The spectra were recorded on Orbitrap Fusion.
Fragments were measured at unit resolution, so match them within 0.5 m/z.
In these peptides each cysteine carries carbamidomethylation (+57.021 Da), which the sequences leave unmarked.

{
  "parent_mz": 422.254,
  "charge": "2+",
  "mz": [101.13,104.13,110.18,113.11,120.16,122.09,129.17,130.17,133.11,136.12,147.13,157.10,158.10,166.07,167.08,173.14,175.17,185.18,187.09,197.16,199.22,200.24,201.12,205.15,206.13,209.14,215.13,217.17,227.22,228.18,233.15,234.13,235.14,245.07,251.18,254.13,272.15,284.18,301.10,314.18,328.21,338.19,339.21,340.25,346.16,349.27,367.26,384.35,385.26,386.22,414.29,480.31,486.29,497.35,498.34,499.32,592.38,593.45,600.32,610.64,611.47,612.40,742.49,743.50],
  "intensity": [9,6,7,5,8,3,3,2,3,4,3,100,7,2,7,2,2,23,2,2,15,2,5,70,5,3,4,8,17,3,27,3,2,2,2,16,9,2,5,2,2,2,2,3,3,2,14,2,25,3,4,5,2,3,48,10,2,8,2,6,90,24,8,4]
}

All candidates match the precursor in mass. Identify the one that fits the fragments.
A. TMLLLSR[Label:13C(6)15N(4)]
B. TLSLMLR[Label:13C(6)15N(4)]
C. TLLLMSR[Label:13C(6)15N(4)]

A (TMLLLSR[Label:13C(6)15N(4)]).

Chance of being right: 99%
Fragment annotation:
ion	m/z
immonium M	104.13
y1	185.18
a2	205.15
b2-H2O	215.13
b2	233.15
y2-H2O	254.13
y2	272.15
b3-H2O	328.21
b3	346.16
y3-H2O	367.26
y3	385.26
y3 iso1	386.22
y4-H2O	480.31
y4	498.34
y4 iso1	499.32
y5-H2O	593.45
y5	611.47
y5 iso1	612.40
y6	742.49
y6 iso1	743.50